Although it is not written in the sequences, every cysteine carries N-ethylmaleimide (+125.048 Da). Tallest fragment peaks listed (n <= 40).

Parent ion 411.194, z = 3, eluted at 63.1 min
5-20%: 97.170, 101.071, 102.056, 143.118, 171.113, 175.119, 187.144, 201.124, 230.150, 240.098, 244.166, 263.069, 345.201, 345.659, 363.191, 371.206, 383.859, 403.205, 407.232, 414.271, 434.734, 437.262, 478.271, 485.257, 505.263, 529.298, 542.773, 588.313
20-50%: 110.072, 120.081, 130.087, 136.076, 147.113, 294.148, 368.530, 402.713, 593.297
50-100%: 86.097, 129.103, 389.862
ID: M(+15.99)DTFKDAIM(+15.99)K
Certainty: high
Modified residues: oxidation on M1 and oxidation on M9; Theoretical neutral mass: 1230.5624 Da; Intensity explained: 61%; Bonds covered: 8 of 9; Protein match: 26S proteasome non-ATPase regulatory subunit 1 (Rpn2, Q9V3P6); Taxon: Drosophila melanogaster
Annotated peaks: L/I immonium (86.097), F immonium (120.081), y1-H2O (129.103), y1-NH3 (130.087), y1 (147.113), y2-CH4SO (230.150), b2 (263.069), y2 (294.148), prec-CH4SO^3 (389.862), y3 (407.232), y4-CH4SO (414.271), y7^2 (434.734), y4 (478.271), y8^2 (485.257), y5-CH4SO (529.298), y9^2 (542.773), y5 (593.297)

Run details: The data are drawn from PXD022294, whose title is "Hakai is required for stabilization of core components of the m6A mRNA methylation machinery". The sample under study is from Drosophila melanogaster. Sample details: strain: S2R+; material: cells; genotype: control knockdown (lacZ dsRNA). The digest was prepared with trypsin. Acquisition details: instrument Q Exactive Plus, fragmentation HCD.